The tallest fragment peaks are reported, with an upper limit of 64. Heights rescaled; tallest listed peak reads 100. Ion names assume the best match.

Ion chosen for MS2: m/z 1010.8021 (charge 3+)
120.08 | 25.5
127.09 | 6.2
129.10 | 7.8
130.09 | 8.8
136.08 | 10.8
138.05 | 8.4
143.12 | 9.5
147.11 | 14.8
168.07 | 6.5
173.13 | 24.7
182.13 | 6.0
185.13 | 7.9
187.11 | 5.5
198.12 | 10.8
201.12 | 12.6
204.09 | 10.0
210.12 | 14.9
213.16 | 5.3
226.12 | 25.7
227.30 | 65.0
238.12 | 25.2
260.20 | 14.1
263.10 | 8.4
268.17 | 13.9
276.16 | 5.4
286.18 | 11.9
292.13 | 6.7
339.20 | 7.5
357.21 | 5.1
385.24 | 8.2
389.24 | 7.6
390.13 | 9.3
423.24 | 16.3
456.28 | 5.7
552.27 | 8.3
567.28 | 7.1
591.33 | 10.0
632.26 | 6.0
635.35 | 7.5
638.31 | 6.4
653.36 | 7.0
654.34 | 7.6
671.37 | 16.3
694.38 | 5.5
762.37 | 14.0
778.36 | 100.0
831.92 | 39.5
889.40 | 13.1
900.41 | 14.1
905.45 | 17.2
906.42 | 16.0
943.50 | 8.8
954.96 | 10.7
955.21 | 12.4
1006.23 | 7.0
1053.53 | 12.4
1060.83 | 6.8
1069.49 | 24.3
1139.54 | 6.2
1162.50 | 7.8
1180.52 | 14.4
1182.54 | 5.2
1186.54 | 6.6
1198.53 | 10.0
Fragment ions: 147.11 y1 +K | 276.16 y2 +E | 389.24 y3 +L | 778.36 y6 +P[Oxidation]EM[Oxidation] | 906.42 y7 +Q | 1069.49 y8 +Y | 1198.53 y9 +E | 1180.52 y20²⁺ | 187.11 b2 +VS | 286.18 b3 +V | 385.24 b4 +V | 456.28 b5 +A | 671.37 b7 +NT | 129.10 y1-H2O | 130.09 y1-NH3 | 889.40 y7-NH3 | 268.17 b3-H2O | 653.36 b7-H2O | 654.34 b7-NH3 | 357.21 internal SVVA | 390.13 internal P[Oxidation]EM[Oxidation] | 567.28 internal PSGPVE | 632.26 internal P[Oxidation]EM[Oxidation]LE | 120.08 Imm-F | 136.08 Imm-Y
Top candidate: VSVVANTPSGPVEAFDFDEYQP[Oxidation]EM[Oxidation]LEK - 40%; alternatively none of these - 60%

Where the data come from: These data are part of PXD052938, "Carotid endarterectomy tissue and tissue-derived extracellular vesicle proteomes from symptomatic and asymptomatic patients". Source species: Homo sapiens. Carotid endarterectomy specimens from symptomatic and asymptomatic patients were dissected into the maximally diseased plaque zone and adjacent marginal zones. Extracellular vesicles were isolated from each region and profiled by label-free proteomics alongside a subset of intact tissues. The aim is to see how the plaque vesicle proteome differs by symptom status and tissue region. Proteins were digested with trypsin. Tandem mass spectra were obtained on Orbitrap Exploris 480 by means of HCD fragmentation.